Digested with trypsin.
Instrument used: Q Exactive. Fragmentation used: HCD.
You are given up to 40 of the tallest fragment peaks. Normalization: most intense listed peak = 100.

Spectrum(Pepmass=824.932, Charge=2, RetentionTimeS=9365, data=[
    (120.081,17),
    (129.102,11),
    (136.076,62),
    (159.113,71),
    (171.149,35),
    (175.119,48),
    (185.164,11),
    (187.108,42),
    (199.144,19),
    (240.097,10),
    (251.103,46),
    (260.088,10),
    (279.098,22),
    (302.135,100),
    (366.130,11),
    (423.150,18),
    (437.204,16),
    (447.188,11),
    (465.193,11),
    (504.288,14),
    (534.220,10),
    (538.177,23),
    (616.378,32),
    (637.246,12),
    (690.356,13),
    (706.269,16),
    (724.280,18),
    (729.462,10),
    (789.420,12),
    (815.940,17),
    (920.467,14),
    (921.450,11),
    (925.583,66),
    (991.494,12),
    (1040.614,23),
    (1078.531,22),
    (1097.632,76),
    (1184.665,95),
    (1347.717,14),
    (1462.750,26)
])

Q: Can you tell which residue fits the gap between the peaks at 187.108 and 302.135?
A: Delta = 115.027; match: aspartate (D) (residue mass 115.027).

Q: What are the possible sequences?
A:
1. SVDYSGDVPLGGTILR (confidence 0.99)

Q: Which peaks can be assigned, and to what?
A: [(136.076, "imm(Y)"), (159.113, "a_2"), (175.119, "y_1"), (187.108, "b_2"), (251.103, "internal-YS"), (260.088, "internal-SGD"), (279.098, "internal-DY"), (302.135, "b_3"), (366.130, "internal-DYS"), (423.150, "internal-DYSG"), (437.204, "a_4"), (447.188, "b_4-H2O"), (465.193, "b_4"), (534.220, "b_5-H2O"), (616.378, "y_6"), (706.269, "b_7-H2O"), (724.280, "b_7"), (729.462, "y_7"), (925.583, "y_9"), (1040.614, "y_10"), (1097.632, "y_11"), (1184.665, "y_12"), (1347.717, "y_13"), (1462.750, "y_14")]

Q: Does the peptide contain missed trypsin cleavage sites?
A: Zero missed sites.